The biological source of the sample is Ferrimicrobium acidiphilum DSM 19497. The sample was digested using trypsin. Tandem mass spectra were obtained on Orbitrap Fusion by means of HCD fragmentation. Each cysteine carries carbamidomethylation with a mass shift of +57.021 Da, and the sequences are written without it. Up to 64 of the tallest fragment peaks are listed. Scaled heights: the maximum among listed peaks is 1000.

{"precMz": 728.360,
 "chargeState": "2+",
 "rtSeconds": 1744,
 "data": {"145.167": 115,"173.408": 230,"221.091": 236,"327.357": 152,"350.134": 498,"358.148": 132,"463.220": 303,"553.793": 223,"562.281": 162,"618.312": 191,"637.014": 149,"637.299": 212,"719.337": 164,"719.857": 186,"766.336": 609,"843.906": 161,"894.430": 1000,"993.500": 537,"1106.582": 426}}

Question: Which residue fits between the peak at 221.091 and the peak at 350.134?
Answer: Gap: 129.043 | Match: glutamate (E) | Residue mass: 129.043

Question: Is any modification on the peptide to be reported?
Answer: Nope.

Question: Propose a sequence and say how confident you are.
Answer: GYELVKEEFADR (confidence 99%)

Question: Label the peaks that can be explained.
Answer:
m/z 221.091: b2
m/z 350.134: b3
m/z 463.220: b4
m/z 553.793: y9^2
m/z 562.281: b5
m/z 618.312: y10^2
m/z 637.299: y5
m/z 766.336: y6
m/z 894.430: y7
m/z 993.500: y8
m/z 1106.582: y9

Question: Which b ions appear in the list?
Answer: b2, b3, b4 and b5.

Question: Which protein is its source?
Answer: Isocitrate dehydrogenase [NADP] (icd2, A0A0D8FUQ2), residues 229 to 240.

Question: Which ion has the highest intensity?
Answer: m/z 894.430 corresponds to y7, i.e. the last 7 residues (KEEFADR), charge 1+.

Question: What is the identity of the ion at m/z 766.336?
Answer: The peak at m/z 766.336 is y6: the last 6 residues (EEFADR), charge 1+.